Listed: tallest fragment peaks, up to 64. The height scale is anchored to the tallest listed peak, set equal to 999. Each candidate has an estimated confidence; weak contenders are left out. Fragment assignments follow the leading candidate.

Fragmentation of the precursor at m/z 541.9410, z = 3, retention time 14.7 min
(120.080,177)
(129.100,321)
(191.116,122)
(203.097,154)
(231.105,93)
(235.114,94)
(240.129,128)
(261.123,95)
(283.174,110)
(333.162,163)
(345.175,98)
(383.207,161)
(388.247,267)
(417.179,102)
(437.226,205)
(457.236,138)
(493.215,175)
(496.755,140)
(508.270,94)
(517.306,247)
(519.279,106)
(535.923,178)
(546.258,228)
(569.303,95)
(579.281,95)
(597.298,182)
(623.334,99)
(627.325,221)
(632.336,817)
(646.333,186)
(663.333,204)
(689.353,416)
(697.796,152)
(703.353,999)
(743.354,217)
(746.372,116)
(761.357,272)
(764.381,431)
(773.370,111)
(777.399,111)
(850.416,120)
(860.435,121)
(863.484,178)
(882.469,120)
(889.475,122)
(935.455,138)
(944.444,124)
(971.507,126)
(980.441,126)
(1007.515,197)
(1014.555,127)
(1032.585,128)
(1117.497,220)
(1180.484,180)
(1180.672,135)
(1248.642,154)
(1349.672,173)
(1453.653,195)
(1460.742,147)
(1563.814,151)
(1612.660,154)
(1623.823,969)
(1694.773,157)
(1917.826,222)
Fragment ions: 120.080 immonium F, 191.116 a2, 333.162 b3, 388.247 y3, 496.755 b9(2+), 508.270 y9-17(2+), 517.306 y4, 535.923 precursor-18(3+), 632.336 y5, 646.333 y11(2+), 663.333 b6, 703.353 y12(2+), 743.354 y6-18, 746.372 b7-18, 761.357 y6, 764.381 b7, 860.435 y7, 863.484 b8, 944.444 y8-17, 1014.555 y9-18, 1460.742 b13-17, 1623.823 precursor
Ranked matches:
1) AFNMKATVEDEKLQ - 0.99
Chemical formula: C70H114N18O24S; Precursor error: +2.3 ppm; Explained intensity: 49%; Backbone bonds with an ion: 8 of 13; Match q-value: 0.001; Protein match: Heat shock cognate 71 kDa protein (HSPA8, P11142); Position in protein: 546-559; Organism: Homo sapiens; Measured neutral mass: 1622.801 Da

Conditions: Taxonomy: Homo sapiens. Sample conditions: run type: fraction series; strain: IHW09093; material: HLA-homozygous B lymphoblastoid cells; medium: RPMI with 15% fetal bovine serum and sodium pyruvate; extract: HLA-DQ-bound peptides (SPVL3 antibody affinity eluate); fraction: RP-HPLC fraction 20. The experiment did not involve protease digestion of the sample. The instrument used was TripleTOF 5600.